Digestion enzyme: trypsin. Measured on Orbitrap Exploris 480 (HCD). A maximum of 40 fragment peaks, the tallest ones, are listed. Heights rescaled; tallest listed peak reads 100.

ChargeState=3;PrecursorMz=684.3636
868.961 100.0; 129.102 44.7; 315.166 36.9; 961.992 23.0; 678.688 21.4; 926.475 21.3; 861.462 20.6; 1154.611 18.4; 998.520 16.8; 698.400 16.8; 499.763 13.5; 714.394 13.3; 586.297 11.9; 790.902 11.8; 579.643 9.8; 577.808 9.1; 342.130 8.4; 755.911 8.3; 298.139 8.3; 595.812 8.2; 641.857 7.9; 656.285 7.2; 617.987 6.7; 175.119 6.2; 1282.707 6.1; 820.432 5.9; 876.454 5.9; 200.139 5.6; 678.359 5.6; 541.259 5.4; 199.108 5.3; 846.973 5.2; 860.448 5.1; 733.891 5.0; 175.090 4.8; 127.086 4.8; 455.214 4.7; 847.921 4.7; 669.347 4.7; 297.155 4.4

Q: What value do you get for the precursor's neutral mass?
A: Computed: 2050.069 Da. Method: (m/z − 1.00728) × 3.

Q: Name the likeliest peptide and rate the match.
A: KADPEDIKGVHFKYTFR (99%)

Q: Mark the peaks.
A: y1 at 175.119, b2 at 200.139, b3-H2O at 297.155, b3-NH3 at 298.139, b3 at 315.166, internal DPE at 342.130, internal PEDI at 455.214, y7^2 at 499.763, b5 at 541.259, y9^2 at 577.808, y14^3 at 579.643, y4 at 586.297, b11^2 at 595.812, y15^3 at 617.987, y10^2 at 641.857, b6 at 656.285, b12^2 at 669.347, prec-H2O^3 at 678.359, prec-NH3^3 at 678.688, y11^2 at 698.400, y5 at 714.394, y12^2 at 755.911, y13^2 at 820.432, y14-NH3^2 at 860.448, y6 at 861.462, y14^2 at 868.961, y15^2 at 926.475, y16^2 at 961.992, y7 at 998.520, y9 at 1154.611, y10 at 1282.707